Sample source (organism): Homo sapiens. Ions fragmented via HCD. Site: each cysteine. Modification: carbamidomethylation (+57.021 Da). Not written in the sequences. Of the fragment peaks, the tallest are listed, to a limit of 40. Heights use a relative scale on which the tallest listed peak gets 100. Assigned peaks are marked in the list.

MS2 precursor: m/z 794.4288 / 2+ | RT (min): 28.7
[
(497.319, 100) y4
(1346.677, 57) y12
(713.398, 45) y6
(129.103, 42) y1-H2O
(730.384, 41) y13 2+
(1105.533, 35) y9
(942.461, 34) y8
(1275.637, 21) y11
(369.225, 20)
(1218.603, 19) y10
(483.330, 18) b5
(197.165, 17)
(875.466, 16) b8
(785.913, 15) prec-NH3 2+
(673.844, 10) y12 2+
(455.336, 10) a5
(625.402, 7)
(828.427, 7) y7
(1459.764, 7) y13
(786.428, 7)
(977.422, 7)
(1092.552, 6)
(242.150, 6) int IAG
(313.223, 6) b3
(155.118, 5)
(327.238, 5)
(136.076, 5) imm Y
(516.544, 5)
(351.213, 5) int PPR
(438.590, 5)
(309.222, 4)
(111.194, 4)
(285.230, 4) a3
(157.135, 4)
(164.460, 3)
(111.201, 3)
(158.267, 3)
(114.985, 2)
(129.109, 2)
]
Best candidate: KIAGLYNDSEPPRK
Match confidence: 0.99
Modifications: none
Molecular formula: C70H114N20O22
Share of listed intensity explained: 82%
Cleavages seen: 9 of 13
Protein match: SAGA-associated factor 29 (SGF29, Q96ES7)
Residues: 99-112
Organism: Homo sapiens
Neutral mass: 1586.843 Da